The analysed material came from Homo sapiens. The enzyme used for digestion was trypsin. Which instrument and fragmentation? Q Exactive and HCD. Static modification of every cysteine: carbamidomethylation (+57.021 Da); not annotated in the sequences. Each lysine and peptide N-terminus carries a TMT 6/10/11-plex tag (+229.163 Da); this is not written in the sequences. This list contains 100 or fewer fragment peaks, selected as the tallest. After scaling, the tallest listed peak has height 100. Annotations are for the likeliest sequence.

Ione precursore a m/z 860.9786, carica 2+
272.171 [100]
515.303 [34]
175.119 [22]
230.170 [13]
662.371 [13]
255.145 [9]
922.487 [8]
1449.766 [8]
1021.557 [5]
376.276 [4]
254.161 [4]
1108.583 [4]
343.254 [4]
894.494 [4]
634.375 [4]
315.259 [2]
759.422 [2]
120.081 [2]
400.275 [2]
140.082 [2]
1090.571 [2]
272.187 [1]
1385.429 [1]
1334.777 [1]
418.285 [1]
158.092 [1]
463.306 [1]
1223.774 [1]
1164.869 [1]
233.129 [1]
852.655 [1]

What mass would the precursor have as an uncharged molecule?
1719.943 Da, which is the difference m/z − 1.00728 multiplied by 2.

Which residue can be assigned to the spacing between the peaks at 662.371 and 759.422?
Observed 97.051, residue mass 97.053, matched to proline (P).

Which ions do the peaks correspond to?
175.12 y1+ +R; 272.17 y2+ +P; 343.25 b1+ +L; 400.28 b2+ +G; 515.30 b3+ +D; 662.37 b4+ +F; 759.42 b5+ +P; 922.49 b6+ +Y; 1021.56 b7+ +V; 1108.58 b8+ +S; 158.09 y1-NH3+; 254.16 y2-H2O+; 255.15 y2-NH3+; 1090.57 b8-H2O+; 315.26 a1+; 634.38 a4+; 894.49 a6+; 120.08 imm F; 230.17 cleaved tag

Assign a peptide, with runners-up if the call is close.
LGDFPYVSILDPR
Match confidence: 99%
Other contenders: -

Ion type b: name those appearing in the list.
b1, b2, b3, b4, b5, b6, b7 and b8.

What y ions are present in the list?
y1 and y2.